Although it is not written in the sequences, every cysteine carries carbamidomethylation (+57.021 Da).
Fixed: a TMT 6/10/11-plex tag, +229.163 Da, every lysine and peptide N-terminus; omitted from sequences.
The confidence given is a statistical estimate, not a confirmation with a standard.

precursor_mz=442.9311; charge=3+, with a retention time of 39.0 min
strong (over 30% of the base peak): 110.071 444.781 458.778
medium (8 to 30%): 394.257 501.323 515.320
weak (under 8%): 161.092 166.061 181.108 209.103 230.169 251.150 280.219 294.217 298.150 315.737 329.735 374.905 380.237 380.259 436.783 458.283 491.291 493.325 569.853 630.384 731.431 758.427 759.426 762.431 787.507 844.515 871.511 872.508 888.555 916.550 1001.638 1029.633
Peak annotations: {"y2 +AA": 161.09, "y3 +H": 298.15, "b1^2 +K": 294.22, "b2^2 +A": 329.74, "b3 +E": 787.51, "b3^2": 394.26, "b4 +E": 916.55, "b4^2": 458.78, "b5 +L": 1029.63, "b5^2": 515.32, "a4": 888.56, "a5": 1001.64, "int(HA-28)": 181.11, "int(HA)": 209.10, "int(LH)": 251.15, "H immonium": 110.07, "whole tag": 230.17}
Top candidate: KAEELHAA - secure, 99%
Modified residues: only the fixed ones
Mass error: +0.4 ppm
Specificity: one end was not made by the enzyme

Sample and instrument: Sample from Drosophila melanogaster. Experimental condition: material: embryos; time: 18-24 h after egg laying; extract: anti-HA immunoprecipitation; mixed conditions: BRWD3-HA IP and Oregon-R control IP, 3 replicates each. enzyme=trypsin. Setup: Orbitrap Fusion, HCD.